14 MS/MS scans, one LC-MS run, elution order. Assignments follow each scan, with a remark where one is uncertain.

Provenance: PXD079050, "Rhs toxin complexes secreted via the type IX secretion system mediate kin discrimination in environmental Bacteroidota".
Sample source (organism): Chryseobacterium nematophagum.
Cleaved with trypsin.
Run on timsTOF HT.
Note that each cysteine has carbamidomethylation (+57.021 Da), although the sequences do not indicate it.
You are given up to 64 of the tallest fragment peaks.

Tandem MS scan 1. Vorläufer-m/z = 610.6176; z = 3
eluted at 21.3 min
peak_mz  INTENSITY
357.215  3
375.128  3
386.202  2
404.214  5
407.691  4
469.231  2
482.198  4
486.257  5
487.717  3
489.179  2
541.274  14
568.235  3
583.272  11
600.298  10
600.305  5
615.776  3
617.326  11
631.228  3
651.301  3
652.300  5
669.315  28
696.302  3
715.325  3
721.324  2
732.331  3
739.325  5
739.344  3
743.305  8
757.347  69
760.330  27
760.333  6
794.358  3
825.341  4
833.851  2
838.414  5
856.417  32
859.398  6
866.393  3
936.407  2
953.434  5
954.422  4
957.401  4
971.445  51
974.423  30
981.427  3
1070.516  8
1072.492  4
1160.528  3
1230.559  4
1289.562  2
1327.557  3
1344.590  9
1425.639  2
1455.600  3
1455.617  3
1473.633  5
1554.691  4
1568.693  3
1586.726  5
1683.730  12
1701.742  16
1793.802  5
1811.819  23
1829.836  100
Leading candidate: KDLENCVDVSEHQEK
Match probability: 99%
Lower-ranked matches: none
Chemical formula: C74H120N22O30S; From protein: Thiol-activated cytolysin (D1632_04110, A0A3M7LGC3)
Fragment matches: y3 (404.214), y4 (541.274), y6 (757.347), y7 (856.417), y8 (971.445), y9 (1070.516), y10^2+ (615.776), y11 (1344.590), y12 (1473.633), y13 (1586.726), y14 (1701.742), b3 (357.215), b4 (486.257), b5 (600.298), b6 (760.330), b7 (859.398), b8 (974.423), b8^2+ (487.717), b10 (1160.528), b11 (1289.562), b13 (1554.691), b14 (1683.730), y3-H2O (386.202), y5-H2O (652.300), y6-H2O (739.344), y7-H2O (838.414), y8-H2O (953.434), y8-NH3 (954.422), y11-NH3 (1327.557), y12-H2O (1455.617), y13-H2O (1568.693), b4-NH3 (469.231), b5-NH3 (583.272), b6-NH3 (743.305), b8-NH3 (957.401), b14-NH3^2+ (833.851), a6 (732.331), precursor (1829.836), int. SEHQ (482.198), int. NCVD (489.179)

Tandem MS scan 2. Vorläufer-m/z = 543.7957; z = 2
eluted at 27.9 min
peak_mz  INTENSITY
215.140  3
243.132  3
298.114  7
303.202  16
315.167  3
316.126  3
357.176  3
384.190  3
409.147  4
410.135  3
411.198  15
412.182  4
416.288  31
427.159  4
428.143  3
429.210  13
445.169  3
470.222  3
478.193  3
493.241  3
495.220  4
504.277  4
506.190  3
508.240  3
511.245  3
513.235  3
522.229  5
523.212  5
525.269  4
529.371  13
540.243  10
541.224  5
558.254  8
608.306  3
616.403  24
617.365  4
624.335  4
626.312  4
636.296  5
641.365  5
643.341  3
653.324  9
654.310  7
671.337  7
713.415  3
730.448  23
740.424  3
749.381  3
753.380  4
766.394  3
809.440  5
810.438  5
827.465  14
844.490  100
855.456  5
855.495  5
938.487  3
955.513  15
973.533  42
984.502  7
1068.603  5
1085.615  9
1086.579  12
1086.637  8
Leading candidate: unidentified

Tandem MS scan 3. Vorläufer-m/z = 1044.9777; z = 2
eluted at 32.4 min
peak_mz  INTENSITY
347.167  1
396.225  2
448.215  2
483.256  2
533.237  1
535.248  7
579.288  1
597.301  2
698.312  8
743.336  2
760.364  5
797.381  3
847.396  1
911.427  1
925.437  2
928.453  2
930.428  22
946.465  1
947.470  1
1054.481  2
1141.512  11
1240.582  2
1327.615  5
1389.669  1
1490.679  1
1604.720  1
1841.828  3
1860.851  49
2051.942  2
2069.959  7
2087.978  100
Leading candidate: LN(deam)PASNYSVSEQVYSTGDR as its M+1 isotope
Match probability: 45%
Lower-ranked matches: LNPASN(deam)YSVSEQVYSTGDR as its M+1 isotope, probability 40%
Fragment matches (first sequence): y3 (347.167), y4 (448.215), y5 (535.248), y6 (698.312), y7 (797.381), y8 (925.437), y9 (1054.481), y10 (1141.512), y11 (1240.582), y12 (1327.615), y13 (1490.679), y14 (1604.720), y17^2+ (930.428), y17-H2O (1841.828), b7-H2O (743.336), int. PASNY (533.237)

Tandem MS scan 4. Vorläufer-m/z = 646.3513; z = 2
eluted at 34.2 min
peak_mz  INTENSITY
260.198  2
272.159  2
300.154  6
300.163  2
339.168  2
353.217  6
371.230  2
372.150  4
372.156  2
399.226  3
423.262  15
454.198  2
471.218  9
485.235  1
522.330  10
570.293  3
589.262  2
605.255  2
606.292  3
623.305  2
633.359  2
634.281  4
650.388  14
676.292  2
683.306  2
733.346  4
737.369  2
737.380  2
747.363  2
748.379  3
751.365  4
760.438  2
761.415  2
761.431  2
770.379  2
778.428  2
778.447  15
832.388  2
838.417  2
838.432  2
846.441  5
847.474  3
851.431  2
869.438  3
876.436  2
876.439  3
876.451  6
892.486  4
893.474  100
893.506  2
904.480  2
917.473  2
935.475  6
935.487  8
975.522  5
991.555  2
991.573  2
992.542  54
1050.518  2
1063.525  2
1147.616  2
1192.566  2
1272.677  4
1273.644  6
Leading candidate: EGIVN(deam)QQVYLK
Match probability: 99%
Lower-ranked matches: none
Chemical formula: C58H94N14O19; From protein: T9SS C-terminal target domain-containing protein (D1632_00030, A0A3M7LGI3)
Fragment matches: y2 (260.198), y3 (423.262), y4 (522.330), y5 (650.388), y6 (778.447), y7 (893.474), y8 (992.542), b3 (300.154), b4 (399.226), b8 (869.438), y5-NH3 (633.359), y6-NH3 (761.415), y7-NH3 (876.451), y8-NH3 (975.522), b8-H2O (851.431), a3 (272.159), a4 (371.230), int. N(deam)QQ (372.150), int. VN(deam)QQ (471.218)

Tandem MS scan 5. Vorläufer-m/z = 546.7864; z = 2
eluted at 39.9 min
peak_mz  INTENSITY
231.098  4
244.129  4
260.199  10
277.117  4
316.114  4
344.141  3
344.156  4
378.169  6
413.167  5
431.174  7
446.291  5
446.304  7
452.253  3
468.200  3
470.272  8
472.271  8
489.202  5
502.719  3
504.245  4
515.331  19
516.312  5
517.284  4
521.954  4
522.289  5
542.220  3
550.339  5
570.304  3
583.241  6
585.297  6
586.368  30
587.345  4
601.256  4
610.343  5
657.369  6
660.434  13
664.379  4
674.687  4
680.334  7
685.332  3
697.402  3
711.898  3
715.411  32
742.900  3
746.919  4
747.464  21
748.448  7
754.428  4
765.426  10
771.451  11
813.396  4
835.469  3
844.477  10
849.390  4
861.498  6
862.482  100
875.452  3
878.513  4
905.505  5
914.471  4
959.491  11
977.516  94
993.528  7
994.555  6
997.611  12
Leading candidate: TEFQ(deam)ALLNR
Match probability: 95%
Lower-ranked matches: none
Chemical formula: C48H77N13O16
Fragment matches: y4 (515.331), y5 (586.368), y6 (715.411), y7 (862.482), b2 (231.098), b3 (378.169), b4-H2O (489.202)

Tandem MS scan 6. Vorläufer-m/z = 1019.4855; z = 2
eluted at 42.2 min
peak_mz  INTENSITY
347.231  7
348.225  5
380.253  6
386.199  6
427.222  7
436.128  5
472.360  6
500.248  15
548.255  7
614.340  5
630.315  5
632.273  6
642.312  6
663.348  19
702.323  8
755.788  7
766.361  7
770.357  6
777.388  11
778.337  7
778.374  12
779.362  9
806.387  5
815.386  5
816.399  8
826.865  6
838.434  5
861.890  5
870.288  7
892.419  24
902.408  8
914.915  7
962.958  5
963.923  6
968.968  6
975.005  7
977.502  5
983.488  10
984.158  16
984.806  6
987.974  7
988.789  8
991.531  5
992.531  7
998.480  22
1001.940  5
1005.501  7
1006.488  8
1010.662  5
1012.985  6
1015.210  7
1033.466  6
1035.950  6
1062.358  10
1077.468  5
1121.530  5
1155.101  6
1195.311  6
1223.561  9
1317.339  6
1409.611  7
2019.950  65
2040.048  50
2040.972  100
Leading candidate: LPTSTEWSMLNN(deam)NSSVTR
Match probability: 65%
Lower-ranked matches: LPTSTEWSMLN(deam)NNSSVTR, probability 10%; something unlisted, probability 25%
Too few site-determining ions to place the modification firmly.
Fragment matches (first sequence): y6 (663.348), y7 (778.374), y8 (892.419), y9 (1005.501), y11 (1223.561), y17^2+ (962.958), b7 (815.386), b8 (902.408), b9 (1033.466)

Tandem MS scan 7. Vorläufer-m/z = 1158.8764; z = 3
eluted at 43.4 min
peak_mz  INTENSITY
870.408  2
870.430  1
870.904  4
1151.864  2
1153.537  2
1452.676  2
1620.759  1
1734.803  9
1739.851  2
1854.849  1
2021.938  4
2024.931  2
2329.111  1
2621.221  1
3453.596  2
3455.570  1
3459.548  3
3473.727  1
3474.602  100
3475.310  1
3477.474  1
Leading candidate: AWMTHNLGADINQPANPPTQATTGNYYQWGR as its M+1 isotope
Match probability: 25%
Lower-ranked matches: AWMTHNLGADINQPANPPTQATTGNYYQ(deam)WGR, probability 10%; AWMTHNLGADINQPANPPTQ(deam)ATTGNYYQWGR, probability 10%; AWMTHNLGADINQPANPPTQATTGN(deam)YYQWGR, probability 10%; something unlisted, probability 45%
Fragment matches (first sequence): y15^2+ (870.408), y18 (2021.938), b13 (1452.676), b15 (1620.759), b16 (1734.803), y15^2+ iso1 (870.904)

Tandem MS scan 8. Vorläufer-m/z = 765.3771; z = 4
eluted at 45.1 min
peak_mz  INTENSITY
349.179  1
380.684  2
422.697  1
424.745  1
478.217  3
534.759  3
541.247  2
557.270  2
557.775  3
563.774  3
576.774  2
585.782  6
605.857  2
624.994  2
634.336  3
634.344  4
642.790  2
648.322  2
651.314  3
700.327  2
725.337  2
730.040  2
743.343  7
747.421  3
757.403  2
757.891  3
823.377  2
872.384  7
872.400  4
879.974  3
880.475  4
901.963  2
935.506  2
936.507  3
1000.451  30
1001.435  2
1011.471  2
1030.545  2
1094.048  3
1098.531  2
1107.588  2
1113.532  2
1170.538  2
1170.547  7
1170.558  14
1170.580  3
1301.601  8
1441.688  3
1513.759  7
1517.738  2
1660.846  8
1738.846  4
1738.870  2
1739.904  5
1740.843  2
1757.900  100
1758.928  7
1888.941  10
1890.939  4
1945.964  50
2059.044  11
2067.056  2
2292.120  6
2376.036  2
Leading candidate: AVNHGTYQ(deam)QIGMPFYDKTASTLSTELGK
Match probability: 85%
Lower-ranked matches: something unlisted, probability 15%
Chemical formula: C135H208N34O45S; From protein: T9SS C-terminal target domain-containing protein (D1632_04700, A0A3M7LCL1)
Fragment matches: y6 (634.344), y7 (747.421), y8^2+ (424.745), y9 (935.506), y11 (1107.588), y14 (1513.759), y14^2+ (757.403), y15 (1660.846), y16 (1757.900), y17 (1888.941), y18 (1945.964), y19 (2059.044), y20^2+ (1094.048), b7 (743.343), b8 (872.384), b9 (1000.451), b10 (1113.532), b10^2+ (557.270), b11 (1170.558), b11^2+ (585.782), b12 (1301.601), b17^3+ (651.314), y16-H2O (1739.904), b7-H2O (725.337), b11-H2O^2+ (576.774), b12-NH3^2+ (642.790)

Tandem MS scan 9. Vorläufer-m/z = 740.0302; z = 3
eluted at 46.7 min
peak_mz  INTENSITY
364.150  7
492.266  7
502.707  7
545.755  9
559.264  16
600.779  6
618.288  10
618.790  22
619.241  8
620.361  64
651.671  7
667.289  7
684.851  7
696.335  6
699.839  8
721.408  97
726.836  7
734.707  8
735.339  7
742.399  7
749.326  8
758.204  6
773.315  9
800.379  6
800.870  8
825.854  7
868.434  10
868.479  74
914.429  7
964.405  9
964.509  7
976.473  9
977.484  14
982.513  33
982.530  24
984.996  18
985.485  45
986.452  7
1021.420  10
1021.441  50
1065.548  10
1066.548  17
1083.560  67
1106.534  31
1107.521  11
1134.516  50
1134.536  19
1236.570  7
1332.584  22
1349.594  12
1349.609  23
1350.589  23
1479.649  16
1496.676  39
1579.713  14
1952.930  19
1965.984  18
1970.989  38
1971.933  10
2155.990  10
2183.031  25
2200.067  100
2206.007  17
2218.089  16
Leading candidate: TFSFDHQTGITNFTSSVSLK as its M+1 isotope
Match probability: 90%
Lower-ranked matches: none
Chemical formula: C99H149N25O33; From protein: DUF4403 family protein (D1632_02545, A0A3M7LI18)
Fragment matches: y6 (620.361), y7 (721.408), y8 (868.479), y9 (982.513), y10 (1083.560), y18^2+ (984.996), b8 (964.405), b9 (1021.441), b10 (1134.516), b11^2+ (618.288), b12 (1349.609), b13 (1496.676), y9-H2O (964.509), y10-H2O (1065.548), y10-NH3 (1066.548), y18-NH3^2+ (976.473), b9-NH3^2+ (502.707), b12-NH3 (1332.584), b13-NH3 (1479.649), b14-H2O (1579.713), b11^2+ iso1 (618.790)

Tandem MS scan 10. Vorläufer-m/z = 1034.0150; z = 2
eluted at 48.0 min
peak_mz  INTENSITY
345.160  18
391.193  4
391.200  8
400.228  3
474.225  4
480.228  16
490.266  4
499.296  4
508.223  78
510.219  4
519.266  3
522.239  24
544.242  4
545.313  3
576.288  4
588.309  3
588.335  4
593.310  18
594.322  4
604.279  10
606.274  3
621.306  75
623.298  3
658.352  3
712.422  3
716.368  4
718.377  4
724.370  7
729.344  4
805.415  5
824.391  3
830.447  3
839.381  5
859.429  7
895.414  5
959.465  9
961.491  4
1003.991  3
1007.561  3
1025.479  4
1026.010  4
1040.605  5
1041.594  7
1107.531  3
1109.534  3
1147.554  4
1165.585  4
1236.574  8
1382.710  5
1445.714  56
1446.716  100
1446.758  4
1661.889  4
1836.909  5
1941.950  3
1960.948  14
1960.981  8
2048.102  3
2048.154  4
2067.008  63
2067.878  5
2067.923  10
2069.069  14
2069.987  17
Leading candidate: MVNYIPIEGM(ox)VSQ(deam)NVLN(deam)K
Match probability: 40%
Lower-ranked matches: MVNYIPIEGM(ox)VSQ(deam)N(deam)VLNK, probability 35%; something unlisted, probability 25%
Too few site-determining ions to place the modification firmly.
Fragment matches (first sequence): y5 (588.335), y10 (1107.531), y11 (1236.574), y13 (1446.716), y16 (1836.909), b3 (345.160), b4 (508.223), b5 (621.306), y13-CH4SO (1382.710), b5-NH3 (604.279), a4 (480.228), a5 (593.310), precursor (2067.008), int. NYI (391.200), int. VNYI (490.266), int. PIEGM(ox) (544.242)

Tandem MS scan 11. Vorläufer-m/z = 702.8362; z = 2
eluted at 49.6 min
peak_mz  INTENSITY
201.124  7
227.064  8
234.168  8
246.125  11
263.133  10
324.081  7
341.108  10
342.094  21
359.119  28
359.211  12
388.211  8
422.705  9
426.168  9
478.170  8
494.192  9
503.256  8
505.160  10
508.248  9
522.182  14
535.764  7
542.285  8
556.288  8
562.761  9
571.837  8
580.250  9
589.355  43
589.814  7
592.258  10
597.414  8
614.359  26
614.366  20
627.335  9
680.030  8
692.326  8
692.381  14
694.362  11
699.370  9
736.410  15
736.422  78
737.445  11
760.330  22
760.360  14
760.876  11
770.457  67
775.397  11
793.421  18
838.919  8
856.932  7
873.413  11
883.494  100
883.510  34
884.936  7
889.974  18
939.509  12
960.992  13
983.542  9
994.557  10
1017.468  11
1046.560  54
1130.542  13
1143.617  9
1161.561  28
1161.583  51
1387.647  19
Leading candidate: NQ(deam)DYFFLETVK
Match probability: 85%
Lower-ranked matches: N(deam)QDYFFLETVK, probability 15%
Too few site-determining ions to place the modification firmly.
Chemical formula: C66H93N13O21
Fragment matches (first sequence): y5 (589.355), y6 (736.422), y7 (883.494), y8 (1046.560), y9 (1161.583), b3 (359.119), b4 (522.182), b2-NH3 (227.064), b3-H2O (341.108), b3-NH3 (342.094), b4-NH3 (505.160), a4 (494.192), int. DYF (426.168)

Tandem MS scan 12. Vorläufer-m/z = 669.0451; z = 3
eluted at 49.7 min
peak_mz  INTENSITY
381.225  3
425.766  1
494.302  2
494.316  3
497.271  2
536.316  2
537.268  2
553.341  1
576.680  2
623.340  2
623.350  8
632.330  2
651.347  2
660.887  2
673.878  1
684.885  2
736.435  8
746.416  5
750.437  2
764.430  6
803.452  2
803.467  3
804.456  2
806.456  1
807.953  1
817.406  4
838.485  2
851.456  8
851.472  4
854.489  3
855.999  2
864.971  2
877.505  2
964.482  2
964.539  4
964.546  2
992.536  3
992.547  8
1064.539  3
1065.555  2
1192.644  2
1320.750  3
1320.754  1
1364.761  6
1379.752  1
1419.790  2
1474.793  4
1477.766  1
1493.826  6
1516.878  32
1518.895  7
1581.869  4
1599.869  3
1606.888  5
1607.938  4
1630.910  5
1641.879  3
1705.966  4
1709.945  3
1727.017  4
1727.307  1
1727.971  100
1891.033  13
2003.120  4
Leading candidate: IYPNPVKDLLN(deam)IELPHK as its M+1 isotope
Match probability: 85%
Lower-ranked matches: something unlisted, probability 15%
Chemical formula: C94H150N22O26
Fragment matches: y3 (381.225), y4 (494.302), y5 (623.350), y6 (736.435), y7 (851.456), y8 (964.546), y10 (1192.644), y11 (1320.754), y11^2+ (660.887), y13 (1516.878), y14 (1630.910), y15 (1727.971), y16 (1891.033), y13-NH3^2+ (750.437), y15-H2O (1709.945), b12-NH3 (1364.761), b14-NH3 (1606.888), b14-H2O^2+ (803.452), int. PNPVK (536.316), int. PNPVKD (651.347)

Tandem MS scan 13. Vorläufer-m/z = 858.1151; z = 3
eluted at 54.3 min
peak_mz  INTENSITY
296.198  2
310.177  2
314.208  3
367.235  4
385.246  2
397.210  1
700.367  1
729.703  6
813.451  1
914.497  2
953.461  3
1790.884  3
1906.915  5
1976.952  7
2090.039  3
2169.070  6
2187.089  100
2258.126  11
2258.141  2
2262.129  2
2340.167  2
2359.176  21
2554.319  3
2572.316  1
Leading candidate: LVTAPLAN(deam)GTFNTQDLTLFKDYK as its M+1 isotope
Match probability: 90%
Lower-ranked matches: none
Chemical formula: C118H183N27O37
Fragment matches: y2 (310.177), y5 (700.367), y6 (813.451), y7 (914.497), y15 (1790.884), y16^2+ (953.461), y17 (1976.952), y18 (2090.039), y19 (2187.089), y20 (2258.141), y21 (2359.176), b3 (314.208), b4 (385.246), b21 (2262.129), y19-H2O (2169.070), b3-H2O (296.198), b4-H2O (367.235), int. PLAN(deam) (397.210)

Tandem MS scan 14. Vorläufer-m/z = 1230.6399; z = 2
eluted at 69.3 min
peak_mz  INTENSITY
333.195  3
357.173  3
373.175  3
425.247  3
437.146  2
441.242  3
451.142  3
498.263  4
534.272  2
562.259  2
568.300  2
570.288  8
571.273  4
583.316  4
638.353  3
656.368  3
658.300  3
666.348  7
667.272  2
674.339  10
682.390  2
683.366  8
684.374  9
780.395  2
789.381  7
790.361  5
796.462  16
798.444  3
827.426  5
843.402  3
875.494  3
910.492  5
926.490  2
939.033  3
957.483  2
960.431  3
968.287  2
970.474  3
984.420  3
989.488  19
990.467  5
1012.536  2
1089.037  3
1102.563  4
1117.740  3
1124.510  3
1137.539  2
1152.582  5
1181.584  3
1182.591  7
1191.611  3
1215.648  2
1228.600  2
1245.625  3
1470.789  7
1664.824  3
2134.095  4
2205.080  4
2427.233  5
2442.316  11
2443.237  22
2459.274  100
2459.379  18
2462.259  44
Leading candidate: LNVNELINGN(deam)YLISLDLDNGQK
Match probability: 45%
Lower-ranked matches: LNVNELIN(deam)GNYLISLDLDNGQK, probability 45%
Too few site-determining ions to place the modification firmly.
Fragment matches (first sequence): y6 (674.339), y7 (789.381), y9 (989.488), y10 (1102.563), y11 (1215.648), y15 (1664.824), y19 (2134.095), b4 (441.242), b5 (570.288), b6 (683.366), b7 (796.462), b8 (910.492), b11 (1245.625), b6-NH3 (666.348), b11-NH3 (1228.600)